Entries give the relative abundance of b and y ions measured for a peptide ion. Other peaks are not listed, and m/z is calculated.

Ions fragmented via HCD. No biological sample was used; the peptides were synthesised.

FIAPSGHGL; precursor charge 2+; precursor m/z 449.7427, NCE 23
132.102	1	y1
189.123	1	y2
261.160	45	b2
284.148	9	y6++
319.666	14	y7++
326.182	2	y3
332.197	15	b3
376.208	1	y8++
383.204	2	y4
384.195	1	b8++
470.236	4	y5
567.289	53	y6
638.326	100	y7
710.362	1	b7
751.410	4	y8

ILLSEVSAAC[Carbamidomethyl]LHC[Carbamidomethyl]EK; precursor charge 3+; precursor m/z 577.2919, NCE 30
147.113	35	y1
227.175	94	b2
436.186	22	y3
538.237	40	y9++
573.245	24	y4
587.771	27	y10++
652.292	30	y11++
695.808	83	y12++
752.350	100	y13++
808.892	30	y14++
846.360	22	y6
917.397	25	y7
988.434	25	y8
1075.466	56	y9
1174.534	17	y10

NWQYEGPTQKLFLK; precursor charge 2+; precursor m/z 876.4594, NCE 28
147.113	22	y1
260.197	26	y2
301.130	57	b2
407.265	24	y3
429.188	75	b3
516.316	2	y9++
520.349	14	y4
592.251	26	b4
648.444	11	y5
662.369	8	y11++
721.294	13	b5
726.398	39	y12++
746.865	8	b12++
776.503	3	y6
778.315	3	b6
819.438	26	y13++
974.603	34	y8
976.416	2	b8
1031.625	100	y9
1160.667	55	y10
1232.569	3	b10
1323.731	85	y11
1345.654	10	b11
1451.789	27	y12
1492.722	10	b12
1605.806	4	b13

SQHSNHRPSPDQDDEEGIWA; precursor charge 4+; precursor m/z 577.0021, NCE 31
216.098	4	b2
276.134	37	y2
353.157	5	b3
415.190	4	b11+++
424.200	6	b7++
457.876	4	b12+++
496.219	4	b13+++
516.242	7	b9++
534.561	10	b14+++
554.232	4	b5
622.282	31	b11++
639.597	4	b17+++
686.311	13	b12++
691.291	3	b6
743.825	22	b13++
801.338	50	b14++
847.392	8	b7
865.859	36	b15++
930.381	14	b16++
958.891	100	b17++
1015.433	9	b18++
1243.556	5	b11

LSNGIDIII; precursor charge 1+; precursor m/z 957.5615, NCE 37
201.123	76	b2
372.188	100	b4
485.272	23	b5
600.299	44	b6